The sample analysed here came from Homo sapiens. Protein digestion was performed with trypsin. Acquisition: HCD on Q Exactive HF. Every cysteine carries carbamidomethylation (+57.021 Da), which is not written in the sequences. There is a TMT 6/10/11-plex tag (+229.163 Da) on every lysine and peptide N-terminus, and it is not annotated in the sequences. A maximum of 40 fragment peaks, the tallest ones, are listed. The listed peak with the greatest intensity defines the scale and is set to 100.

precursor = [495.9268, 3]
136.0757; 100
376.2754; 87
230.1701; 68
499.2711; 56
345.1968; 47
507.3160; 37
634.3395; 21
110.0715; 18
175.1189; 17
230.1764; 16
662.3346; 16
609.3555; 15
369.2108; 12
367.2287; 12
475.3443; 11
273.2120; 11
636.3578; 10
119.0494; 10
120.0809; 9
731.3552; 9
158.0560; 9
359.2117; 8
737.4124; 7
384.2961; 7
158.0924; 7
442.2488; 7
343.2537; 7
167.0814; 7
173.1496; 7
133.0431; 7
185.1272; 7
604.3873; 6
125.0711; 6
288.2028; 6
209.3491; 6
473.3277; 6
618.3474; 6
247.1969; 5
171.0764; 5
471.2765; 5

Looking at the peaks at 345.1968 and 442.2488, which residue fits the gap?
gap=97.0520; residue=proline (P); residue mass=97.0528

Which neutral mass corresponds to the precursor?
1484.759 Da, the result of (m/z minus 1.00728) times 3.

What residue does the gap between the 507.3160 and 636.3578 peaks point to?
Difference 129.0418, in line with glutamate (E) (residue mass 129.0426).

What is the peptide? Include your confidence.
DPGYSTEMK (99%)

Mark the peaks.
y(1) 376.2754
y(2) 507.3160
y(3) 636.3578
y(4) 737.4124
y(4)^2 369.2108
b(1) 345.1968
b(2) 442.2488
b(3) 499.2711
b(4) 662.3346
y(3)-H2O 618.3474
b(5)-H2O 731.3552
a(3) 471.2765
a(4) 634.3395
Imm-Y 136.0757
cleaved tag 230.1701

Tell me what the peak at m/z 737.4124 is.
At m/z 737.4124 the ion is y(4), which denotes the last 4 residues (TEMK), charge 1+.

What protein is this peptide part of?
Mitochondrial enolase superfamily member 1 (ENOSF1, Q7L5Y1), residues 411 to 419.

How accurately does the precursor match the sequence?
From the calculated m/z, 495.9268, an error of -0.1 ppm follows.